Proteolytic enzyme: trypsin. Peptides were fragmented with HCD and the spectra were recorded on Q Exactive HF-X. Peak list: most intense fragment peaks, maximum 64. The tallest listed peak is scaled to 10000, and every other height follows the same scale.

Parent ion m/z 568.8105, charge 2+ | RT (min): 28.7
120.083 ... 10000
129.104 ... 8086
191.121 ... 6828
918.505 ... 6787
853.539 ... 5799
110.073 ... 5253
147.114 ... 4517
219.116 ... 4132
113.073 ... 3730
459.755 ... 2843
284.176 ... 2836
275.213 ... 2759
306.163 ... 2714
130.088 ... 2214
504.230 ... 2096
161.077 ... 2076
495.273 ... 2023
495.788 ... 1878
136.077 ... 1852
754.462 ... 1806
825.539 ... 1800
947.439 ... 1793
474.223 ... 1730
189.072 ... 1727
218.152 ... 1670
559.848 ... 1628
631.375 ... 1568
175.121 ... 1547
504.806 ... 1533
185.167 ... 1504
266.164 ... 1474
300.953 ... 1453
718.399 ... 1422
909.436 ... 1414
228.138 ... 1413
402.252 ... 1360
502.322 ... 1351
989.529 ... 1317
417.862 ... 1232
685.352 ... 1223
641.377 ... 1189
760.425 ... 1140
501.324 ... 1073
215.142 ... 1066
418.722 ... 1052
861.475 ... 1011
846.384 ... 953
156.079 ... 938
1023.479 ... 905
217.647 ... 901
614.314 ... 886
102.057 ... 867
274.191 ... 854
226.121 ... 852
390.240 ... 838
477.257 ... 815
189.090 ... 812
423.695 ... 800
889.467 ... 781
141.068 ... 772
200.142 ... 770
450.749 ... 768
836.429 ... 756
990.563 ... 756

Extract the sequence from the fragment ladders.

The precursor sits at m/z 568.8105 with charge 2+, so the neutral mass is 1135.606 Da.

y series read C-terminus first; origin at water plus a proton (19.018):
y1 147.114: +128.096 = K
y2 275.213: +128.099 = K
y3 390.240: +115.027 = D
y5 631.375: +241.135 = possibly L/I + Q
y6 760.425: +129.050 = E
y7 861.475: +101.050 = T
y8 918.505: +57.030 = G
y9 989.529: +71.024 = A
Spacing between the final y ion and MH+: 147.08 = F

So far the sequence reads FAGTE[241.135]DKK, with masses in place of the unread parts.

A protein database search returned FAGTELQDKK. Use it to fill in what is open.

LQ accounts for the 241.135 gap (calc. 241.143).
The whole peptide comes to 1135.587 Da, against 1135.606 measured.

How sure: secure, 99%
Labelled peaks: y1 147.114; y2 275.213; y3 390.240; y5 631.375; y6 760.425; y7 861.475; y8 918.505; y8++ 459.755; y9 989.529; y9++ 495.273; b2 219.116; y1-H2O 129.104; y1-NH3 130.088; y8-H2O++ 450.749; a2 191.121; Imm-E 102.057; Imm-F 120.083